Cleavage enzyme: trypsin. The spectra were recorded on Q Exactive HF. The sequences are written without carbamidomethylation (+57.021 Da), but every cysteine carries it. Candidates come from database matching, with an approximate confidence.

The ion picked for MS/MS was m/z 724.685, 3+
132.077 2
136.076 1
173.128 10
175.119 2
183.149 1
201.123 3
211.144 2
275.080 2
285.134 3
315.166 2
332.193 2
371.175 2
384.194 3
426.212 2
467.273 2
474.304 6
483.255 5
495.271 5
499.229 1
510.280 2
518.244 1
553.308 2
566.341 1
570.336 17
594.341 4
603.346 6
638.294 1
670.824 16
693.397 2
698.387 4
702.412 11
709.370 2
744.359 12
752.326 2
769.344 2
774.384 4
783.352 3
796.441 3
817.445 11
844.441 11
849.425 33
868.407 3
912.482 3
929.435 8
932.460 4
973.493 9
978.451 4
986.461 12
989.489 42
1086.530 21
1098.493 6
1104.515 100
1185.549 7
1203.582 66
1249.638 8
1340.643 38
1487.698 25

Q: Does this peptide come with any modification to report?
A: Yes. Reportable: deamidation on N10.

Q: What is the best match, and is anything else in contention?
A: SLNCPIFHVN[Deamidated]GDDVESVIR
ID confidence: very strong, 99%

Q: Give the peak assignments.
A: y_1 = 175.119, y_4 = 474.304, y_5 = 603.346, y_6 = 702.412, y_7 = 817.445, y_8 = 932.460, y_9 = 989.489, y_10 = 1104.515, y_11 = 1203.582, y_12 = 1340.643, y_12++ = 670.824, y_13 = 1487.698, y_13++ = 744.359, y_15++ = 849.425, y_16++ = 929.435, y_17++ = 986.461, b_2 = 201.123, b_3 = 315.166, a_2 = 173.128, internal PI-CO = 183.149, internal PI = 211.144, internal NC = 275.080, internal FH = 285.134, internal CPI = 371.175, internal PIFH = 495.271, internal FHVN[Deamidated] = 499.229, internal CPIF = 518.244, internal PIFHV = 594.341, internal PIFHVN[Deamidated] = 709.370

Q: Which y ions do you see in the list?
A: y1, y4, y5, y6, y7, y8, y9, y10, y11, y12, y13, y15, y16 and y17.

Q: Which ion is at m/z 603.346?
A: At m/z 603.346: y_5, corresponding to the last 5 residues (ESVIR), charge 1+.

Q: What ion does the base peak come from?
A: For m/z 1104.515, the assignment is y_10: the last 10 residues (NGDDVESVIR), charge 1+.

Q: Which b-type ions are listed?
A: b2 and b3.